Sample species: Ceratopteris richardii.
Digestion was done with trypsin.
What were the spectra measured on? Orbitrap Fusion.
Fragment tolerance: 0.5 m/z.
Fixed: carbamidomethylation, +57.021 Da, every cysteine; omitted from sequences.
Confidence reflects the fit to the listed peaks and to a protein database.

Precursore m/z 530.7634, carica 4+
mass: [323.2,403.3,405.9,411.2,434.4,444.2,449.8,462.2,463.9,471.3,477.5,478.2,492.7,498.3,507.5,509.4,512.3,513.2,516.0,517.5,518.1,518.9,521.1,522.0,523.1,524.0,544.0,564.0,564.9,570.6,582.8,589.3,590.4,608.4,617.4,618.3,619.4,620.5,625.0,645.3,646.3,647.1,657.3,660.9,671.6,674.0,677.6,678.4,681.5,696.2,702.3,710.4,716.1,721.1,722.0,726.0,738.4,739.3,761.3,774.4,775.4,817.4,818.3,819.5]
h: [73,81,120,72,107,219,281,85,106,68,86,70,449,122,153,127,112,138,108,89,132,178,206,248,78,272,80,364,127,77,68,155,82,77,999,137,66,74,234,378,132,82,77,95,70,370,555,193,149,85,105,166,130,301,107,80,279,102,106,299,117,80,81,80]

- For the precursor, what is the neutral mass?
  2119.024 Da, found by subtracting 1.00728 from the m/z and multiplying the difference by 4.

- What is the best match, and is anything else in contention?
  NHIHSLLDSSEIEFSYTK - almost certain

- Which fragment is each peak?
  617.4 = b(11)^2 | 492.7 = b(13)^3 | 645.3 = y(5) | 674.0 = b(12)^2 | 774.4 = y(6) | 738.4 = b(13)^2 | 589.3 = b(5) | 646.3 = y(5)+i | 509.4 = b(9)^2 | 498.3 = y(4) | 775.4 = y(6)+i | 702.3 = b(6) | 608.4 = b(11)-18^2 | 323.2 = y(5)^2 | 411.2 = y(3)

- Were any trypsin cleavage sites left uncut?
  None were missed.

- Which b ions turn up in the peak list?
  b5, b6, b9, b11, b12 and b13.